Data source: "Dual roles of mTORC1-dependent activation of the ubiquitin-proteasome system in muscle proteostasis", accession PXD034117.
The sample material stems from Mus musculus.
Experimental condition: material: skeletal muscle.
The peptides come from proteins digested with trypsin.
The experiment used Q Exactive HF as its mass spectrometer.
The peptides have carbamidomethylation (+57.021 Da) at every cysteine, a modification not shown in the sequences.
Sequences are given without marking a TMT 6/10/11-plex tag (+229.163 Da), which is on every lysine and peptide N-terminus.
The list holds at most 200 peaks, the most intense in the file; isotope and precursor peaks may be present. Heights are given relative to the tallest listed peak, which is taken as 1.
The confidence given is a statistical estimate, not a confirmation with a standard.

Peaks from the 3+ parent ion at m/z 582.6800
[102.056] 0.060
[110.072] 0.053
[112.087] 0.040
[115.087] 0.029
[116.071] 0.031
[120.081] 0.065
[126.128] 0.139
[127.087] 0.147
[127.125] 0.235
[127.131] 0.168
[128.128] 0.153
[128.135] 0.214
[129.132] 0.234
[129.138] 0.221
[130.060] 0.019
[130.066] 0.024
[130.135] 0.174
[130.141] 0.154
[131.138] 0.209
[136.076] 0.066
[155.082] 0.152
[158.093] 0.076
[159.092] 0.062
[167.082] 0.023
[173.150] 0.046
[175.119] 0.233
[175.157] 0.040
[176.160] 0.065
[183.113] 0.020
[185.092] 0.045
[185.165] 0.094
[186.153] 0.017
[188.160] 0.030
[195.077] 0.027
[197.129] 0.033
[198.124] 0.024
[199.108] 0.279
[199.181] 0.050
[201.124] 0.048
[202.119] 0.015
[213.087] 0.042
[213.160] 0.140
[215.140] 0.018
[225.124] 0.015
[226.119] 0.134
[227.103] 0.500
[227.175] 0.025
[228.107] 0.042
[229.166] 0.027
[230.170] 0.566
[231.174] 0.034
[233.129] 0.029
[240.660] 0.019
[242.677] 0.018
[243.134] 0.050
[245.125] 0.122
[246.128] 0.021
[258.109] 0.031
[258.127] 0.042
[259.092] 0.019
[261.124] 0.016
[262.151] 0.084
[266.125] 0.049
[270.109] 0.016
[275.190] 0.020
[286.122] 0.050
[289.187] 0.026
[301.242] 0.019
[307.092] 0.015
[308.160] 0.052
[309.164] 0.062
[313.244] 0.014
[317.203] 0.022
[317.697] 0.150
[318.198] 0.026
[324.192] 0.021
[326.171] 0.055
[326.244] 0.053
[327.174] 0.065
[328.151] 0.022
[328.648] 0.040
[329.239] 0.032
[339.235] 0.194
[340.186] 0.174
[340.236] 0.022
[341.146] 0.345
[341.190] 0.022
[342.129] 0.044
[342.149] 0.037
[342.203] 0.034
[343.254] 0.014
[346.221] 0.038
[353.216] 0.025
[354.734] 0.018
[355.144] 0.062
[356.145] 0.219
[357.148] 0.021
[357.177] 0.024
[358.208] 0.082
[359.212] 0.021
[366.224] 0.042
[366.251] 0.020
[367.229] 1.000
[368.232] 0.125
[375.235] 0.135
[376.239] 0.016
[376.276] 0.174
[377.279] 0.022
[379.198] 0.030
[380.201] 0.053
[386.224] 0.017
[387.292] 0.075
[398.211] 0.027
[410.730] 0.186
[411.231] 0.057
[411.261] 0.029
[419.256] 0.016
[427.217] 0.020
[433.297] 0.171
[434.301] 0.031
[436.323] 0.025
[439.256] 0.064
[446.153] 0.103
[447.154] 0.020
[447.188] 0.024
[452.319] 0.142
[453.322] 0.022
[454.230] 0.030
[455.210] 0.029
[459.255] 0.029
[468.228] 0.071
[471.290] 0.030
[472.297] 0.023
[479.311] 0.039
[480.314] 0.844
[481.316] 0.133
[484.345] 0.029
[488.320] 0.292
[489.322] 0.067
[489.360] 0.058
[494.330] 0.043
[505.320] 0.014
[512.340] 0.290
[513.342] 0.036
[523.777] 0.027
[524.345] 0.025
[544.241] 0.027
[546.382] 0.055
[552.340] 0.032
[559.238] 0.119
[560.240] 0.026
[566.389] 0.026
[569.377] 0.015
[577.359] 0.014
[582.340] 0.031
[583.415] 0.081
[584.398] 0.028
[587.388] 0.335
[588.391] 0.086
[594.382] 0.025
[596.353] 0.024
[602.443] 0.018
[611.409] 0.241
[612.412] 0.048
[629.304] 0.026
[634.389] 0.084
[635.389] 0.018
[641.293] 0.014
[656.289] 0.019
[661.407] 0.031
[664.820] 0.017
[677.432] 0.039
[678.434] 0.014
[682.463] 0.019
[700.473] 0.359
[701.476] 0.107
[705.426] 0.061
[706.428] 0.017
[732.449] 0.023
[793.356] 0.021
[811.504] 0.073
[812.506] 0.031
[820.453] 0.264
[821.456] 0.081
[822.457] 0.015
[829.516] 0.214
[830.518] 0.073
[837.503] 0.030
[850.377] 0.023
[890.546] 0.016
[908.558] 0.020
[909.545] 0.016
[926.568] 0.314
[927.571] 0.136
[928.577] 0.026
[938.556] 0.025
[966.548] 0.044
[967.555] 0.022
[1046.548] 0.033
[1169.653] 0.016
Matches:
- HLPGADPELVLLSR 99%
Theoretical neutral mass: 1745.0039 Da
Bond coverage: 13 of 13
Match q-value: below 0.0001
Organism: Mus musculus
Precursor neutral mass: 1745.018 Da
Ion assignments:
mz,ion
367.229,b1
480.314,b2
230.170,intact tag
227.103,PE internal
700.473,y6
341.146,PGAD internal
587.388,y5
926.568,y8
488.320,y4
199.108,PE-CO internal
820.453,b6
127.125,tag reporter
129.132,tag reporter
175.119,y1
129.138,tag reporter
829.516,y7
128.135,tag reporter
131.138,tag reporter
339.235,a1
410.730,b6^2
130.135,tag reporter
340.186,PEL internal
127.131,tag reporter
130.141,tag reporter
128.128,tag reporter
155.082,PG internal
317.697,b4^2
127.087,PG-CO internal
452.319,a2
213.160,LV internal
126.128,tag reporter
927.571,y8+i
375.235,y3
226.119,PGA internal
481.316,b2+i
368.232,b1+i
245.125,y2-NH3
701.476,y6+i
185.165,LV-CO internal
588.391,y5+i
262.151,y2
634.389,b4
358.208,y3-NH3
821.456,b6+i
158.093,y1-NH3
830.518,y7+i
811.504,y7-H2O
489.322,y4+i
439.256,PELV internal
705.426,b5
102.056,immonium E
411.231,b6^2+i
326.244,LVL internal
110.072,immonium H
199.181,LL-CO internal
243.134,EL internal
201.124,LS internal
185.092,DP-CO internal
342.129,DPE internal
213.087,DP internal
228.107,PE internal+i
112.087,immonium R-NH3
677.432,a5
342.149,PGAD internal+i
231.174,intact tag+i
342.203,ELV internal
1046.548,b8
552.340,PELVL internal
812.506,y7-H2O+i
471.290,y4-NH3
459.255,b7^2
523.777,b8^2
289.187,b3^2
318.198,b4^2+i
928.577,y8+2i
227.175,LL internal
353.216,b5^2
341.190,PEL internal+i
340.236,a1+i
453.322,a2+i
324.192,ELV-H2O internal
246.128,y2-NH3+i
359.212,y3-NH3+i
908.558,y8-H2O
183.113,LS-H2O internal
682.463,y6-H2O
240.660,b2^2
635.389,b4+i
215.140,EL-CO internal
706.428,b5+i
909.545,y8-NH3
1169.653,y11
376.239,y3+i
569.377,y5-H2O
822.457,b6+2i
225.124,EL-H2O internal
678.434,a5+i